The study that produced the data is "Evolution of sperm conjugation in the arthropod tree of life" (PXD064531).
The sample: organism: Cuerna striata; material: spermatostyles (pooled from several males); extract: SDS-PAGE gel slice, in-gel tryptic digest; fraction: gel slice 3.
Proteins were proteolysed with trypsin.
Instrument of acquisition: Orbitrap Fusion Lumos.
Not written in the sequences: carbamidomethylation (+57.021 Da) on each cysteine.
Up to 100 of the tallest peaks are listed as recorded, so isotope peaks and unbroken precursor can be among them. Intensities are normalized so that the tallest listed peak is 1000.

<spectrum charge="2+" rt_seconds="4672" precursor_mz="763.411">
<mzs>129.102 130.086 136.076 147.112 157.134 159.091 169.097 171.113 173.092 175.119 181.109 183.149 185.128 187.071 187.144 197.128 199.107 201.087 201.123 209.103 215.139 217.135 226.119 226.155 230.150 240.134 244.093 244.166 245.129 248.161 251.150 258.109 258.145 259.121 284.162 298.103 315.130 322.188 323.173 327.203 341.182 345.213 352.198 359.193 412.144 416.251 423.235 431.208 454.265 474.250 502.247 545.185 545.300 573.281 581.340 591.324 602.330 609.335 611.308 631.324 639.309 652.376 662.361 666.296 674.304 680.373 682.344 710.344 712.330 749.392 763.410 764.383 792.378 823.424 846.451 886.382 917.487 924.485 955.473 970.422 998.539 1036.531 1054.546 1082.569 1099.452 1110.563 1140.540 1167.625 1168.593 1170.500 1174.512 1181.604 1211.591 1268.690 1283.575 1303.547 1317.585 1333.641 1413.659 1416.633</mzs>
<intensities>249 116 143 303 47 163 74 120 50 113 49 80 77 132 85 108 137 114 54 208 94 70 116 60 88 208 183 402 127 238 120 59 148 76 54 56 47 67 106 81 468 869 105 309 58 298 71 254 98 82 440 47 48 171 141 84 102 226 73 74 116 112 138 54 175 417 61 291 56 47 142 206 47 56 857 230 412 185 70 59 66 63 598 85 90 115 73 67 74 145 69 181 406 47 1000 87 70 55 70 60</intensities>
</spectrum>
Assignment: GSITIHAPFWAPTK
Chance of being right: 99%
Chemical formula: C73H108N18O18 | Calculated mass: 1524.8089 Da | Share of listed intensity explained: 61% | Cleavages seen: 11 of 13 | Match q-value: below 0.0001 | Precursor neutral mass: 1524.807 Da | Order not shown by the fragments: G1-I3
Peak assignments:
y1: 147.11
y2: 248.16
y3: 345.21
y4: 416.25
y5: 602.33
y6: 749.39
y7: 846.45
y8: 917.49
y9: 1054.55
y10: 1167.63
y11: 1268.69
b3: 258.15
b4: 359.19
b6: 609.34
b7: 680.37
b9: 924.49
b10: 1110.56
b11: 1181.60
y1-H2O: 129.10
y1-NH3: 130.09
y3-H2O: 327.20
y9-H2O: 1036.53
b3-H2O: 240.13
b4-H2O: 341.18
b5-H2O: 454.27
b6-H2O: 591.32
b7-H2O: 662.36
a3: 230.15
a6: 581.34
a7: 652.38
precursor++: 763.41
int. AP: 169.10
int. PT-CO: 171.11
int. HA-CO: 181.11
int. IT-CO: 187.14
int. IT-H2O: 197.13
int. PT: 199.11
int. SI: 201.12
int. HA: 209.10
int. IT: 215.14
int. PF-CO: 217.14
int. PF: 245.13
int. IH: 251.15
int. IHA: 322.19
int. TIH: 352.20
int. TIHA: 423.24
int. PFW: 431.21
int. APFW: 502.25
imm. W: 159.09